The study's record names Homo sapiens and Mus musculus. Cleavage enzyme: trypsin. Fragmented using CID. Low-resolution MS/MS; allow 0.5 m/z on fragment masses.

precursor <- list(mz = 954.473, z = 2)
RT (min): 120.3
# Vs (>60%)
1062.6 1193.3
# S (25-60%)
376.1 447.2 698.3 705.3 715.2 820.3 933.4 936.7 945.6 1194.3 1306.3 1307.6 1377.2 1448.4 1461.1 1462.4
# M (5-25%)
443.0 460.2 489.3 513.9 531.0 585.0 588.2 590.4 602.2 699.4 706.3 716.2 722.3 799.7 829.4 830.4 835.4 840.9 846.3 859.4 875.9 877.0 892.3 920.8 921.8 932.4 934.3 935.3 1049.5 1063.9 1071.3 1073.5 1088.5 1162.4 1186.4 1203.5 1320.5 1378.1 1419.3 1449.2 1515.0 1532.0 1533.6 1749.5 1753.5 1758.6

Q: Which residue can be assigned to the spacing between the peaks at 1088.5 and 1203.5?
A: With a residue mass of 115.0, aspartate (D) matches the gap of 115.0.

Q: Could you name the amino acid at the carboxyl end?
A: K (lysine).

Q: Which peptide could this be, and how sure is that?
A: C(cam)GNQAAIMELDDTLK(tmt) [secure]

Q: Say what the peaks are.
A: [(376.1, "y1"), (443.0, "b4-17"), (460.2, "b4"), (489.3, "y2"), (513.9, "b5-17"), (531.0, "b5"), (585.0, "b6-17"), (590.4, "y3"), (602.2, "b6"), (698.3, "b7-17"), (699.4, "b7-17 M+1"), (705.3, "y4"), (706.3, "y4 M+1"), (715.2, "b7"), (716.2, "b7 M+1"), (820.3, "y5"), (846.3, "b8"), (933.4, "y6"), (934.3, "y6 M+1"), (945.6, "parent-18^2"), (1062.6, "y7"), (1071.3, "b10-17"), (1088.5, "b10"), (1186.4, "b11-17"), (1193.3, "y8"), (1194.3, "y8 M+1"), (1203.5, "b11"), (1306.3, "y9"), (1419.3, "b13")]